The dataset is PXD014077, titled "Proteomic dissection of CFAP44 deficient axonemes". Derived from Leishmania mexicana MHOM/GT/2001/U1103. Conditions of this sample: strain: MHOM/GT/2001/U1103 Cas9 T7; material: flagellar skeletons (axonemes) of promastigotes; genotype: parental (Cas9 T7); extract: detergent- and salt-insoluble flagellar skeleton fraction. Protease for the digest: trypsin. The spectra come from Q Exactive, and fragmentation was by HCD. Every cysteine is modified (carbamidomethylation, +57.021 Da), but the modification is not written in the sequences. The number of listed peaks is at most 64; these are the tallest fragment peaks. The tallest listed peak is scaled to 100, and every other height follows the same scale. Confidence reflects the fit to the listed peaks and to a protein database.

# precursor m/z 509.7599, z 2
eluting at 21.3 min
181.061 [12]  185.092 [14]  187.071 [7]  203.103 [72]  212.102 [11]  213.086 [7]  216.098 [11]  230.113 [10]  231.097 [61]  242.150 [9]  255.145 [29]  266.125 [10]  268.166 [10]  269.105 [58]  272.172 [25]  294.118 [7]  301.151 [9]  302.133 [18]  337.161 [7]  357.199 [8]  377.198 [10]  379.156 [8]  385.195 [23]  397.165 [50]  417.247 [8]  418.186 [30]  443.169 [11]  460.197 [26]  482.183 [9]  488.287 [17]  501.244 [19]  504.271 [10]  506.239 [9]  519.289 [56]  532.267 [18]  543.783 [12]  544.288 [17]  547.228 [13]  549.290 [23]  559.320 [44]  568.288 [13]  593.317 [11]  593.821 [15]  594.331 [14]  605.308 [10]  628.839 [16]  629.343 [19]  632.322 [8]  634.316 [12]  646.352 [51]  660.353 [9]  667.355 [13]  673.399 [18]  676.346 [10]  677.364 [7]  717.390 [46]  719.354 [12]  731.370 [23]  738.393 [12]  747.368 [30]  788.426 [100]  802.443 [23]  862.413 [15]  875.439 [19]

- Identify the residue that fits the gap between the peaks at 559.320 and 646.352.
  Here the gap is 87.032, a match for serine (S) with its residue mass of 87.032.

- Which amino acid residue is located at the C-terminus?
  It is arginine (R).

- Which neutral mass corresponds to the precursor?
  1017.505 Da, where the mass equals 2 times (m/z − 1.00728).

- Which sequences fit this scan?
  TEAASAALER
Confidence in the match: high, 99%

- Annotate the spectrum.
  417.247 (y3+), 488.287 (y4+), 559.320 (y5+), 646.352 (y6+), 717.390 (y7+), 788.426 (y8+), 231.097 (b2+), 302.133 (b3+), 460.197 (b5+), 213.086 (b2-H2O+), 203.103 (a2+), 501.244 (precursor-NH3++), 212.102 (internal AAS-H2O), 230.113 (internal AAS), 301.151 (internal AASA)